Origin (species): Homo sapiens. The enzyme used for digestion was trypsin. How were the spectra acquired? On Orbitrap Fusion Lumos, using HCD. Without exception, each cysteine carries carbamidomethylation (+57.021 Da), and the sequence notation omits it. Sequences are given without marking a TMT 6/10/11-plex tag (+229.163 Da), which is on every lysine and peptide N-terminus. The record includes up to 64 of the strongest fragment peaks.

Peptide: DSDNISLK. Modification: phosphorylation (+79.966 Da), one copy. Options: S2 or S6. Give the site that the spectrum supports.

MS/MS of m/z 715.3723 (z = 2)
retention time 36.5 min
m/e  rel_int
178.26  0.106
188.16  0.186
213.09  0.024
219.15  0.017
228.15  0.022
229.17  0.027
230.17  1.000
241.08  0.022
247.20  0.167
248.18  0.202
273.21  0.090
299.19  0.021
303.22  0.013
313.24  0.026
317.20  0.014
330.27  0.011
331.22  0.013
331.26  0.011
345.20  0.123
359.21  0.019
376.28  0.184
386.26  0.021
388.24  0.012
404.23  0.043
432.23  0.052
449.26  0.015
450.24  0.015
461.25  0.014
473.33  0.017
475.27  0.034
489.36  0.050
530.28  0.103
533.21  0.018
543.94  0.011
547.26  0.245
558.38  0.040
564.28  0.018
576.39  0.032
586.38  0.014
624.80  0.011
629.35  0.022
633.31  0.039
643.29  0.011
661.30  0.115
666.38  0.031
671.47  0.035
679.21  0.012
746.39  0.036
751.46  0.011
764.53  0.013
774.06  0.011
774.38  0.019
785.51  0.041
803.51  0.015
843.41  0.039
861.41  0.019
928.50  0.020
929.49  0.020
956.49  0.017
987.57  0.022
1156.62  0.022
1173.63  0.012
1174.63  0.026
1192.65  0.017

It sits on S6: DSDNIS[Phospho]LK. The observation of b2 at 432.23, b3 at 547.26 and b4 at 661.30 is consistent with S6 and inconsistent with S2.

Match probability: 0.99
Labelled peaks:
y1	376.28
y2	489.36
b1	345.20
b2	432.23
b3	547.26
b4	661.30
b5	774.38
y3-H3PO4	558.38
y4-H3PO4	671.47
y5-H3PO4	785.51
y7-H3PO4	987.57
b4-H2O	643.29
b6-H3PO4	843.41
b7-H3PO4	956.49
a1	317.20
a2	404.23
a4	633.31
a5	746.39
prec-H3PO4++	666.38
tag ion	230.17